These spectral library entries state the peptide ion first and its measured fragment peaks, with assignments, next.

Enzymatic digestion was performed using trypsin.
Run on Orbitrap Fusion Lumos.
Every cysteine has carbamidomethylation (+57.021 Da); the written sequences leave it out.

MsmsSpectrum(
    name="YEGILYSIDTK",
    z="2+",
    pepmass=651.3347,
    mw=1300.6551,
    peaks=[(120.0806,19),(129.1020,23,"y1-H2O+"),(130.0497,58),(136.0756,52,"imm Y"),(143.1178,10),(147.0763,100),(147.1127,14,"y1+"),(157.1334,11),(175.1189,14),(183.1492,17),(185.1286,8),(185.1648,8),(187.1440,10),(199.1806,9),(201.1235,11),(226.0822,12),(226.1190,10),(243.1344,11),(244.0931,17),(244.1301,10),(248.1604,12,"y2+"),(260.1068,10),(260.1609,28),(265.1187,33,"a2+"),(288.1378,10),(293.1139,21,"b2+"),(314.1702,8),(339.2035,8),(350.1353,22,"b3+"),(355.1249,7),(357.1763,10),(357.2157,9),(359.1757,13),(361.1988,33),(363.1880,8,"y3+"),(373.1358,11),(486.2528,10),(557.2879,17),(559.7735,35),(563.3029,13,"y5+"),(575.3005,8),(670.3751,19),(726.3674,17,"y6+"),(773.3947,47),(790.4044,13),(799.4138,17),(800.4058,8),(839.4510,20,"y7+"),(844.4306,43),(874.4625,14),(889.4740,9),(896.4360,8),(905.4698,7),(908.4026,18),(913.4619,14),(943.4994,20),(973.5293,8),(1009.5532,21,"y9+"),(1014.5311,13),(1021.4869,14),(1025.4871,9),(1042.5070,29),(1089.5886,8),(1118.5365,12)]
)
Probability: 0.99

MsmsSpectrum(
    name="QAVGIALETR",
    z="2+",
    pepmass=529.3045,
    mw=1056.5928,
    peaks=[(110.0712,6),(120.0808,20),(129.1023,29),(130.0864,11),(136.0758,15),(143.1180,15,"int AV-CO"),(147.1129,20),(154.0976,16),(155.0817,13),(155.1181,8),(157.1338,7,"int IA-CO"),(159.0767,5),(171.1130,6,"int AV"),(172.1084,20,"a2+"),(173.1287,18),(175.1192,26,"y1+"),(182.0927,29,"b2-H2O+"),(183.0766,5,"b2-NH3+"),(185.1288,10,"int IA"),(185.1651,6),(186.1243,9),(187.1444,5),(197.1287,6),(200.1033,24,"b2+"),(201.1238,13),(219.1166,17),(228.1350,7,"int AVG"),(242.1511,5,"int GIA"),(244.1665,5),(247.1117,6),(254.1507,8),(272.1728,11),(275.0817,5),(276.1674,27,"y2+"),(281.1618,10,"b3-H2O+"),(282.1459,21,"b3-NH3+"),(299.1724,15,"b3+"),(329.1297,7),(333.1919,5),(338.1833,7,"b4-H2O+"),(339.1676,21,"b4-NH3+"),(341.2194,5,"int AVGI"),(345.2258,13),(405.2108,10,"y3+"),(424.2578,9),(426.1811,5),(452.2519,5,"b5-NH3+"),(474.2680,12),(518.2945,22,"y4+"),(520.2996,58,"parent-H2O++"),(587.3535,35),(589.3320,90,"y5+"),(686.4199,6),(702.4166,17,"y6+"),(743.4412,17),(745.3685,9),(759.4380,100,"y7+"),(764.4285,6,"b8-H2O+"),(843.4349,12),(858.4999,81,"y8+"),(868.4601,7),(929.5424,14,"y9+"),(943.4692,8),(960.4949,18)]
)
Probability: 0.99

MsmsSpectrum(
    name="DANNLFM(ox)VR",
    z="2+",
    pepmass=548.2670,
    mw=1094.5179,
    peaks=[(110.0705,29),(120.0799,95,"imm F"),(129.1013,55),(130.0853,19),(136.0747,66),(142.1089,13),(143.1169,63),(147.1118,39),(157.1326,10),(159.0753,44,"a2+"),(159.0910,15),(171.1119,24),(173.1273,19),(175.1179,50,"y1+"),(176.1061,15),(185.1637,14),(187.0700,27,"b2+"),(187.1066,23),(197.1271,12),(199.1794,21),(200.1383,10),(201.1222,22),(204.1333,11),(207.1116,18),(215.1382,11),(219.1118,11),(221.1273,39),(228.1331,15),(229.0922,13),(231.1120,13),(249.1223,20),(249.1587,11),(274.1865,15,"y2+"),(301.1140,14,"b3+"),(357.2228,10,"y3-CH4SO+"),(398.1284,13,"b4-NH3+"),(415.1557,12,"b4+"),(421.2213,28,"y3+"),(504.2902,54,"y4-CH4SO+"),(568.2898,100,"y4+"),(603.3447,14),(617.3690,31),(624.3433,59),(648.3434,28),(681.3690,37,"y5+"),(699.4111,11),(716.4247,12),(731.4158,25,"y6-CH4SO+"),(747.3842,17),(778.3835,10,"y6-NH3+"),(780.4165,23),(795.4142,28,"y6+"),(814.3890,15),(828.4295,11),(845.4578,15,"y7-CH4SO+"),(846.4551,25),(847.4344,10),(868.4441,12),(869.4673,11),(892.4321,14,"y7-NH3+"),(893.4775,12),(909.4567,17,"y7+"),(927.4673,12),(991.4651,20)]
)
Probability: 0.99

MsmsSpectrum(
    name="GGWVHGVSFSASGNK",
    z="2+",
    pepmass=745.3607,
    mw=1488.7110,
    peaks=[(129.1016,98,"y1-H2O+"),(130.0857,23,"y1-NH3+"),(136.0750,24),(138.0543,19),(147.1122,48,"y1+"),(159.0911,74,"imm W"),(168.0647,10),(175.1183,37),(185.1642,10),(186.0752,10),(187.0863,16),(195.0865,13,"int HG"),(199.1795,33),(201.1227,10),(204.0862,12),(204.1344,10),(212.1030,9),(215.1384,15),(226.1182,21),(227.1747,44),(229.1173,9),(237.1334,11,"int VH"),(243.1346,20),(244.1308,11,"y2-NH3+"),(261.1556,21,"y2+"),(283.1428,9),(294.1548,16,"int VHG"),(301.1288,71,"b3+"),(318.1763,21,"y3+"),(333.1906,12),(355.1986,10),(372.2029,9),(405.2089,36,"y4+"),(452.2321,12),(468.2780,13),(476.2442,11,"y5+"),(509.2604,29,"a5+"),(517.2696,10),(536.7581,10,"y11-H2O++"),(537.2562,29,"b5+"),(545.7668,58,"y11++"),(563.2764,20,"y6+"),(575.7419,29),(594.2795,18,"b6+"),(636.2774,16),(665.3483,11,"a7+"),(686.3192,8),(693.3409,28,"b7+"),(710.3468,19,"y7+"),(736.3558,13,"parent-H2O++"),(780.3685,14,"b8+"),(797.3760,36,"y8+"),(896.4448,22,"y9+"),(935.4363,9),(944.4103,11),(953.4657,100,"y10+"),(966.3947,11),(996.4679,8,"b10-H2O+"),(1014.4738,11,"b10+"),(1053.4227,25),(1072.5134,12,"y11-H2O+"),(1090.5233,71,"y11+"),(1150.4751,52),(1290.7070,11)]
)
Probability: 0.99

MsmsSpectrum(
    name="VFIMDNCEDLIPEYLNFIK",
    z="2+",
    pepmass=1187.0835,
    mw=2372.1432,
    peaks=[(175.1192,3),(178.2833,8),(217.1369,5,"int IM-CO"),(219.1491,33,"a2+"),(227.1028,11,"int PE"),(228.1339,5,"int LN"),(233.1647,8,"int FI-CO"),(234.1241,3,"int NF-CO"),(245.1304,4,"int IM"),(247.1442,61,"b2+"),(260.1963,7,"y2+"),(261.1601,8,"int FI"),(262.1182,5,"int NF"),(275.0806,8,"int NC"),(293.0877,4),(360.1573,5,"int IMD"),(360.2290,19,"b3+"),(361.1158,7,"int MDN"),(375.2031,10,"int LNF"),(390.1074,5,"int DNC"),(390.1664,23,"int PEY"),(391.1985,4,"int YLN"),(405.1080,10,"int CED"),(407.2658,8,"y3+"),(475.2570,9),(502.1252,5),(503.2500,15,"int IPEY"),(504.2758,5),(507.2284,5,"int FIMD"),(518.1926,5,"int CEDL"),(519.1509,11,"int DNCE"),(521.3088,20,"y4+"),(522.3058,4),(538.2695,5,"int YLNF"),(572.2678,6),(600.2693,6),(617.2933,14,"int PEYLN"),(634.1795,6),(634.3903,11,"y5+"),(703.3185,4,"b6-NH3+"),(719.3503,4),(720.3463,4,"b6+"),(736.3640,9),(747.3331,6),(748.2004,4),(764.3615,25,"int PEYLNF"),(765.2186,9),(797.4552,14,"y6+"),(832.4284,4),(849.4481,6),(861.2750,3),(877.4464,14),(878.3035,7),(1006.5225,9,"y8-NH3+"),(1023.5505,100,"y8+"),(1124.4409,7,"b9+"),(1136.6349,21,"y9+"),(1249.7225,5,"y10+"),(1250.7191,5,"y10+ M+1"),(1364.7458,6,"y11+"),(1493.7954,5,"y12+"),(1494.7797,4),(1653.8214,3,"y13+"),(1883.8608,4)]
)
Probability: 0.99

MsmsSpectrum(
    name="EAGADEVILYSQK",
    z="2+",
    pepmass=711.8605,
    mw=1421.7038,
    peaks=[(129.0652,18,"int AG"),(129.1017,71,"y1-H2O+"),(130.0857,23,"y1-NH3+"),(136.0752,44,"imm Y"),(147.1122,47,"y1+"),(155.0809,33),(173.0915,60,"a2+"),(173.1279,29),(175.1185,16),(183.0759,62,"b2-H2O+"),(183.1121,11),(199.1798,44,"int IL-CO"),(201.0864,20,"b2+"),(201.1229,20,"int EV-CO"),(212.1025,35),(216.0972,18,"int SQ"),(226.1546,16),(227.1749,36,"int IL"),(229.1185,11,"int EV"),(244.0924,48,"int GAD"),(244.1651,85),(245.0763,50,"int DE"),(249.1594,17,"int LY-CO"),(257.1608,13,"y2-H2O+"),(258.1083,22,"b3+"),(258.1443,25,"y2-NH3+"),(275.1711,21,"y2+"),(277.1542,11,"int LY"),(283.1397,29),(310.2117,16),(311.1349,31,"b4-H2O+"),(328.2227,13),(344.1446,29,"int DEV"),(362.2032,97,"y3+"),(373.1349,16,"int GADE"),(380.1554,11),(426.1615,54,"b5-H2O+"),(457.2289,18,"int DEVI"),(472.2036,11),(525.2660,99,"y4+"),(555.2045,36,"b6-H2O+"),(585.2911,11),(628.3202,22),(638.3502,93,"y5+"),(654.2728,18,"b7-H2O+"),(680.3593,13),(736.3265,27),(751.4338,100,"y6+"),(753.2524,15),(756.3773,16),(771.2831,11),(850.5033,47,"y7+"),(903.4459,22),(932.4095,21),(979.5446,28,"y8+"),(996.4104,20),(1011.3859,11),(1038.5133,18),(1066.5105,22),(1094.5702,47,"y9+"),(1152.5544,18),(1180.5502,44),(1196.5389,15),(1222.6289,30,"y11+")]
)
Probability: 0.99